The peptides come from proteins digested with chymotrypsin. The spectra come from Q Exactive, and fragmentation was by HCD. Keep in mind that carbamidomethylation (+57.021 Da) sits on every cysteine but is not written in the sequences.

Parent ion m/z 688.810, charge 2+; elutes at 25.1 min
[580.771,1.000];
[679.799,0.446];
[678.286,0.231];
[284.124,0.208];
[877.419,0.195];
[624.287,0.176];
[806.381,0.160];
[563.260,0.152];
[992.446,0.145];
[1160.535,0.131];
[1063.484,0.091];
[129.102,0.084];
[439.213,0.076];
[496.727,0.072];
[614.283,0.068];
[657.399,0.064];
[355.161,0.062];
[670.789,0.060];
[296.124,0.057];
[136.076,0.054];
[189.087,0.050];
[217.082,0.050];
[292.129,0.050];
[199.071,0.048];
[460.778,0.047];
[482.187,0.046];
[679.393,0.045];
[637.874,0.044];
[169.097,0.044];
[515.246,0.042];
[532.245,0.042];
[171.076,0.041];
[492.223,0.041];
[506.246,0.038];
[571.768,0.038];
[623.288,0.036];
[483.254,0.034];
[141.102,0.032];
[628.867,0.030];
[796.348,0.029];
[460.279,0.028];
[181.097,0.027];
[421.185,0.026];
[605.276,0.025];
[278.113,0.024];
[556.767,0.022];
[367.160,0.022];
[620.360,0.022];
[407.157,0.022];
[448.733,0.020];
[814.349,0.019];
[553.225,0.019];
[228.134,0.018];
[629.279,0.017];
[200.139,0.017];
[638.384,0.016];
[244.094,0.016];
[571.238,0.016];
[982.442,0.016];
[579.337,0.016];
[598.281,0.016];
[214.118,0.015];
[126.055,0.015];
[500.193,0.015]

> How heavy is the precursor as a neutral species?
The neutral mass is 1375.605 Da, from (m/z − 1.00728) × 2.

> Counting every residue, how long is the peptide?
Residue count: 13.

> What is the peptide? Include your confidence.
ESPADAKDAARDM
Confidence: very high

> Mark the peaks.
421.185 is y3, 492.223 is y4, 563.260 is y5, 678.286 is y6, 806.381 is y7, 877.419 is y8, 439.213 is y8^2, 992.446 is y9, 496.727 is y9^2, 1063.484 is y10, 532.245 is y10^2, 1160.535 is y11, 580.771 is y11^2, 624.287 is y12^2, 217.082 is b2, 500.193 is b5, 571.238 is b6, 814.349 is b8, 556.767 is b11^2, 614.283 is b12^2, 571.768 is y11-18^2, 199.071 is b2-18, 296.124 is b3-18, 367.160 is b4-18, 482.187 is b5-18, 553.225 is b6-18, 796.348 is b8-18, 605.276 is b12-18^2, 189.087 is a2, 679.799 is parent-18^2, 141.102 is internal PA-28, 169.097 is internal PA, 200.139 is internal AK, 284.124 is internal PAD, 355.161 is internal PADA, 483.254 is internal PADAK, 598.281 is internal PADAKD

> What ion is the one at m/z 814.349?
The ion b8 accounts for m/z 814.349: the first 8 residues (ESPADAKD), charge 1+.